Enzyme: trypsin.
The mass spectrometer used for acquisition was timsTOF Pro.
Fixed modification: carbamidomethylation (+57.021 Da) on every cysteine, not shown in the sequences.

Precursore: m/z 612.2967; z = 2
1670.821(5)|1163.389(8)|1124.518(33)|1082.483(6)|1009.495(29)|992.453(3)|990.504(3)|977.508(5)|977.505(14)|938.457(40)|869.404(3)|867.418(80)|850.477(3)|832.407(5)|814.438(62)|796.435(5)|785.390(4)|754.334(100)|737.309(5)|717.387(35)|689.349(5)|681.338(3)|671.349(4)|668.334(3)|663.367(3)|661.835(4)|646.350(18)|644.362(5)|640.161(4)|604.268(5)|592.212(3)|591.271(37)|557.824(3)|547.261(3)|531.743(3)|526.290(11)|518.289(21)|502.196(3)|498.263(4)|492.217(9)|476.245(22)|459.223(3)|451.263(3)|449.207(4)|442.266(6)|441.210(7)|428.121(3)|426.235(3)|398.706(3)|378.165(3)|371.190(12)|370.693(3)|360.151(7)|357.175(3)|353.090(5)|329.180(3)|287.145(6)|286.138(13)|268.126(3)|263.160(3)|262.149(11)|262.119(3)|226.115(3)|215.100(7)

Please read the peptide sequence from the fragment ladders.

The precursor m/z of 612.2967 at charge 2+ translates to a neutral mass of 1222.579 Da.

y series read C-terminus first; origin at water plus a proton (19.018):
y2 262.149: +243.131 = a mass that would fit D + K, or R + S
y4 476.245: +214.096 = a mass that would fit D + V
y5 591.271: +115.026 = D
y6 754.334: +163.063 = Y
y7 867.418: +113.084 = L/I
y8 938.457: +71.039 = A
y9 1009.495: +71.038 = A
y10 1124.518: +115.023 = D
MH+ exceeds the last y ion by 99.07, corresponding to V

b ions in order from the N-terminus, measured from a proton (1.007):
b2 215.100: +214.093 = a mass that would fit D + V
b3 286.138: +71.038 = A
b4 357.175: +71.037 = A

Together the steps give VDAALYD{214.096}{243.131}, with each open stretch written as its mass. Each L may be isoleucine.

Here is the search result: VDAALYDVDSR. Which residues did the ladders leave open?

VD weighs 214.095, for the gap of 214.096.
SR weighs 243.133, for the gap of 243.131.
The whole peptide comes to 1222.583 Da, against 1222.579 measured.

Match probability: 0.99
Fragment assignments:
262.149 y2
476.245 y4
591.271 y5
754.334 y6
867.418 y7
938.457 y8
1009.495 y9
1124.518 y10
215.100 b2
286.138 b3
357.175 b4
360.151 y3-17
459.223 y4-17
737.309 y6-17
992.453 y9-17
268.126 b3-18
329.180 a4
371.190 internal-DAAL
378.165 internal-YDV